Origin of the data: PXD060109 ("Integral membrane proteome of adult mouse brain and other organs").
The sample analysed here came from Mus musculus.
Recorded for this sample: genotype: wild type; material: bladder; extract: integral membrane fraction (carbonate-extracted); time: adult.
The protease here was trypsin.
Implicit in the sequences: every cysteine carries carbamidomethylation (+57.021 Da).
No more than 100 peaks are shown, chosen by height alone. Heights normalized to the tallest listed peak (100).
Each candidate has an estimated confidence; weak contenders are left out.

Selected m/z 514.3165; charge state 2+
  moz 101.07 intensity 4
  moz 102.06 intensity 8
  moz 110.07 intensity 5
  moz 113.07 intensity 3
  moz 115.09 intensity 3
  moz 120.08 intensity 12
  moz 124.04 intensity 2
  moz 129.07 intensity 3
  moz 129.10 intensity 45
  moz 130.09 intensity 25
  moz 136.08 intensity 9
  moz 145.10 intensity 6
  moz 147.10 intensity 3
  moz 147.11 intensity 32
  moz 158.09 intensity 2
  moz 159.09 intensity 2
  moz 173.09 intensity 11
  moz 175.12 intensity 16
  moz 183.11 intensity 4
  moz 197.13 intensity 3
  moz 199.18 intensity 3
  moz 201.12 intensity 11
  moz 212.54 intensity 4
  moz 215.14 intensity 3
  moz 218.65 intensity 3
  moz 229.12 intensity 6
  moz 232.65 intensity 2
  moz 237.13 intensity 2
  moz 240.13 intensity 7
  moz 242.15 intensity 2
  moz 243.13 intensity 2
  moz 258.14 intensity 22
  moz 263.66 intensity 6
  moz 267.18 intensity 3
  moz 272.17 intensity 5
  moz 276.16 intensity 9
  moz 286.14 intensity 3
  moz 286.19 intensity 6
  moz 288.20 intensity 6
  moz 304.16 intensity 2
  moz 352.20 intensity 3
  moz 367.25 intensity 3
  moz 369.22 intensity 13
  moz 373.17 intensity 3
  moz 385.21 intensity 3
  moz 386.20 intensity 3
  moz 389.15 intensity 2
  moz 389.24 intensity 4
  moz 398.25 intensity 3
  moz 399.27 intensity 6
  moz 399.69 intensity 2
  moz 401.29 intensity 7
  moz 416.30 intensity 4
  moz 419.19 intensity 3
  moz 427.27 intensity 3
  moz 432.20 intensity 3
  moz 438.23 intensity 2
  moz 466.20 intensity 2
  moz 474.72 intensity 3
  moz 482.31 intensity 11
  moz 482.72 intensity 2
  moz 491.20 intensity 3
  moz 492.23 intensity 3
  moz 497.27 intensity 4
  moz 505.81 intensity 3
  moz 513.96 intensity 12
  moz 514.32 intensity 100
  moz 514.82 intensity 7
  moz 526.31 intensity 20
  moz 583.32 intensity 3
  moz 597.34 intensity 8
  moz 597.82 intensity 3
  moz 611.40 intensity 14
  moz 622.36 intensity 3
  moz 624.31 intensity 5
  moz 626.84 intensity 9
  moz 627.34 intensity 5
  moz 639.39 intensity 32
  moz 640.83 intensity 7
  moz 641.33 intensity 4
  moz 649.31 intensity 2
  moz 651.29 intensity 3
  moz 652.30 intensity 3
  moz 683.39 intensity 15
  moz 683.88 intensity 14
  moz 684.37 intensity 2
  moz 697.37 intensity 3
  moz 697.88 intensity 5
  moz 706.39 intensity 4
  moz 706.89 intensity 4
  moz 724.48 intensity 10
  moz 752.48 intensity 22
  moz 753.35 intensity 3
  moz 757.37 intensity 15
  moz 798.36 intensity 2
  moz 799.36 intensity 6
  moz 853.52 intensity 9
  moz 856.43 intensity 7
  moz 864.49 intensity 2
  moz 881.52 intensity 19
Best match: RQLQILEK (confidence 40%); alternatively QLRQLLEK (confidence 20%); alternatively another sequence or form (confidence 40%)
Different peptides fit this precursor.
Peak identities under the best match: 147.11 = y_1; 276.16 = y_2; 389.24 = y_3; 398.25 = b_3; 526.31 = b_4; 263.66 = b_4++; 639.39 = b_5; 752.48 = b_6; 881.52 = b_7; 129.10 = y_1-H2O; 130.09 = y_1-NH3; 258.14 = y_2-H2O; 853.52 = y_7-H2O; 622.36 = b_5-NH3; 864.49 = b_7-NH3; 611.40 = a_5; 724.48 = a_6; 505.81 = p-NH3++; 514.32 = p++; 101.07 = imm(Q); 102.06 = imm(E); 514.82 = p++ M+1
Probably co-isolated: TAVCDIPPR/2 at m/z 514.76, with 173.09 = b_2; 175.12 = y_1; 369.22 = y_3; 482.31 = y_4; 597.34 = y_5; 757.37 = y_6; 856.43 = y_7